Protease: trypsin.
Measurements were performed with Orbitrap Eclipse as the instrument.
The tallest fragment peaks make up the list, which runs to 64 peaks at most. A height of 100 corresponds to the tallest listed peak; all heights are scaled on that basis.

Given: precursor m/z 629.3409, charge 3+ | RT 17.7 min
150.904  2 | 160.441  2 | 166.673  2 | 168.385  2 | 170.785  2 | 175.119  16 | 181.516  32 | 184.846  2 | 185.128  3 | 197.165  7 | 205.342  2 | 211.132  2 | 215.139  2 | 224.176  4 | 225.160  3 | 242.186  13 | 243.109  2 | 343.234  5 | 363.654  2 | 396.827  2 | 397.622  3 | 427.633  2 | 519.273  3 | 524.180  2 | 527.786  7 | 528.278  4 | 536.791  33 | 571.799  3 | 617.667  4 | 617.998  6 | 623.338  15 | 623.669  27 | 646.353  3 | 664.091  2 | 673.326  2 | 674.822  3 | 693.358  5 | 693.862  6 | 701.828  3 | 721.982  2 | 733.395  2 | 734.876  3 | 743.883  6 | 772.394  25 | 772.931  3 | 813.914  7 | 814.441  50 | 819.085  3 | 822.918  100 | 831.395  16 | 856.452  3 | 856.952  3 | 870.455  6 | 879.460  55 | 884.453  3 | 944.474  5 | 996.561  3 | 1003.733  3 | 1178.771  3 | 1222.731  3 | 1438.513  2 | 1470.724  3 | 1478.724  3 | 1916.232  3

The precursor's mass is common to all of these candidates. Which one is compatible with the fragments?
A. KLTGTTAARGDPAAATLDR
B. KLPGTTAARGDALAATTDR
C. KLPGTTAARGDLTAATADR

It is A, KLTGTTAARGDPAAATLDR.

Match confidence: near certain
Fragment assignments: 175.119 is y1 +R, 646.353 is y6, 814.441 is y8 +PA, 571.799 is y11++ +RGD, 693.358 is y14++ +TAA, 743.883 is y15++ +T, 772.394 is y16++ +G, 822.918 is y17++ +T, 879.460 is y18++ +L, 242.186 is b2 +KL, 343.234 is b3 +T, 536.791 is b11++, 856.452 is b18++, 734.876 is y15-H2O++, 813.914 is y17-H2O++, 870.455 is y18-H2O++, 224.176 is b2-H2O, 225.160 is b2-NH3, 527.786 is b11-H2O++, 528.278 is b11-NH3++, 733.395 is b16-H2O++, 623.338 is precursor-H2O+++, 623.669 is precursor-NH3+++, 215.139 is int. LT, 693.862 is y14++ M+1, 856.952 is b18++ M+1